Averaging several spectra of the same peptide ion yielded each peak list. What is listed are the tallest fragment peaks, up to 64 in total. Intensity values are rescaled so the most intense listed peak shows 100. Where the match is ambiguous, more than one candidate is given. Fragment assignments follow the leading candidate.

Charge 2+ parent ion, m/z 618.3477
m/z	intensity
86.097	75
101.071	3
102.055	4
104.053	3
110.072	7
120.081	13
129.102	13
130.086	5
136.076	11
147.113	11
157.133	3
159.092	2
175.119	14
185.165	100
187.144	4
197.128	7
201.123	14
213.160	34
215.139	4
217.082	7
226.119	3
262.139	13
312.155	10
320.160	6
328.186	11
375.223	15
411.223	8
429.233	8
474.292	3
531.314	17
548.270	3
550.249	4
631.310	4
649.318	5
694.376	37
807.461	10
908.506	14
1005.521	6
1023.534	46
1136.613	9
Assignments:
147.113: y1
262.139: y2
375.223: y3
474.292: y4
531.314: y5
694.376: y6
807.461: y7
908.506: y8
1023.534: y9
1136.613: y10
213.160: b2
328.186: b3
429.233: b4
129.102: y1-18
130.086: y1-17
1005.521: y9-18
411.223: b4-18
185.165: a2
187.144: internal TI-28
197.128: internal TI-18
215.139: internal TI
217.082: internal DT
320.160: internal YGV
86.097: immonium L/I
136.076: immonium Y
Sequence: VLDTIYGVIDK, 0.99
Modifications: none
Molecular formula: C57H94N12O18
Calculated mass: 1234.6809 Da
Explained intensity: 84%
Backbone bonds with an ion: 10 of 10
Protein match: Ethanolamine ammonia-lyase large subunit (eutB, P0AEJ6)
Species: Escherichia coli
Order not shown by the fragments: none

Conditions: The biological source of the sample is Escherichia coli. Ion dissociation was performed by HCD.